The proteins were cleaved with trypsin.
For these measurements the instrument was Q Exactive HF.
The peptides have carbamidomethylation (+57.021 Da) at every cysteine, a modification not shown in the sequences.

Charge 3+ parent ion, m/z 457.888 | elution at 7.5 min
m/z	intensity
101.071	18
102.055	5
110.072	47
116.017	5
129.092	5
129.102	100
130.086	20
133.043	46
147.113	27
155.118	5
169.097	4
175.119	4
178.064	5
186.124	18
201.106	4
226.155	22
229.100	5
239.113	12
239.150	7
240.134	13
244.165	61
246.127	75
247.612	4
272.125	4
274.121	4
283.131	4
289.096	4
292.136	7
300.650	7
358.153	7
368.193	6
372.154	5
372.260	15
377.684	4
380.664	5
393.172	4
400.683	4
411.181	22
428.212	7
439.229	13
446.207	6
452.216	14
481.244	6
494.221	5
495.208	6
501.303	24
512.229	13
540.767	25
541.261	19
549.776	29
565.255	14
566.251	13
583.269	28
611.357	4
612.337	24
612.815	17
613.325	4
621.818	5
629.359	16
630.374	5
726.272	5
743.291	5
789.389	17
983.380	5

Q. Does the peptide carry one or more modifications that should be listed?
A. No, none to report.

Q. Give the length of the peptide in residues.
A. Its length is 11 residues.

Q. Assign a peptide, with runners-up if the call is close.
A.
#1 CIHTACQEKPK	0.99

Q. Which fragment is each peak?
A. 101.071 is immonium Q; 102.055 is immonium E; 110.072 is immonium H; 129.102 is y1-H2O; 130.086 is y1-NH3; 133.043 is a1; 147.113 is y1; 226.155 is y2-H2O; 239.113 is internal HT; 244.165 is y2; 246.127 is a2; 247.612 is b4-H2O++; 274.121 is b2; 283.131 is b5-H2O++; 289.096 is internal CQ; 292.136 is b5++; 372.154 is b6++; 372.260 is y3; 393.172 is b3-H2O; 411.181 is b3; 452.216 is p-NH3+++; 481.244 is y8++; 494.221 is b4-H2O; 501.303 is y4; 512.229 is b4; 540.767 is y9-H2O++; 541.261 is y9-NH3++; 549.776 is y9++; 565.255 is b5-H2O; 583.269 is b5; 611.357 is y5-H2O; 612.337 is y5-NH3; 629.359 is y5; 743.291 is b6; 789.389 is y6; 983.380 is b8-NH3

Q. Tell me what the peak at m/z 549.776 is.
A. m/z 549.776 is labelled y9++, which refers to the last 9 residues (HTACQEKPK), charge 2+.

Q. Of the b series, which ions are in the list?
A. b2, b3, b4, b5 and b6.

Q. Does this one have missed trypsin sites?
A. None were missed.

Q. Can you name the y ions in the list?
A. y1, y2, y3, y4, y5, y6, y8 and y9.